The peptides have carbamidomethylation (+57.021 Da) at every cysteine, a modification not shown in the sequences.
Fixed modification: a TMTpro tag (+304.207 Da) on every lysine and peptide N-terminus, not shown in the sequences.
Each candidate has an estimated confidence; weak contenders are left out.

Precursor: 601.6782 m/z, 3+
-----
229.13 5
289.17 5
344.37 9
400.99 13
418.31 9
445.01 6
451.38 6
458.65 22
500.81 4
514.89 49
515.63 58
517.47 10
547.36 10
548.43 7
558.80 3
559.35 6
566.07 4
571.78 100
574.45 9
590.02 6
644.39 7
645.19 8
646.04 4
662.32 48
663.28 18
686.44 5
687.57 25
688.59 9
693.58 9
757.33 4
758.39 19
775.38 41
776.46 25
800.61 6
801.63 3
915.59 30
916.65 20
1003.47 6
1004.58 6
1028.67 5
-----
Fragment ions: 289.17 = y(2), 547.36 = y(4), 662.32 = y(5), 775.38 = y(6), 445.01 = y(7)++, 1003.47 = y(8), 558.80 = y(9)++, 517.47 = b(2), 574.45 = b(3), 687.57 = b(4), 344.37 = b(4)++, 800.61 = b(5), 400.99 = b(5)++, 915.59 = b(6), 458.65 = b(6)++, 1028.67 = b(7), 514.89 = b(7)++, 571.78 = b(8)++, 418.31 = b(1) or y(3), 693.58 = y(12)++ or b(10)++, 758.39 = y(6)-NH3 or b(11)++, 663.28 = y(5) 13C, 688.59 = b(4) 13C, 776.46 = y(6) 13C, 801.63 = b(5) 13C, 916.65 = b(6) 13C
ID: LVGILDILDEENR, 0.99
Molecular formula: C73[13C]7H136N18[15N]2O26 | Error: +1.0 ppm | Share of listed intensity explained: 80% | Bonds covered: 9 of 12 | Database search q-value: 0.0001 | Source protein: Unconventional myosin-VI (Myo6, Q64331) | Protein positions: 522-534 | Precursor neutral mass: 1802.013 Da | Order taken from the database: L1-V2, N12-R13

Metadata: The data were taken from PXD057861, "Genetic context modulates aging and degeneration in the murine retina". The sample analysed here came from Mus musculus. enzyme=trypsin. Measured on Orbitrap Eclipse (CID). Fragment tolerance: 0.5 m/z.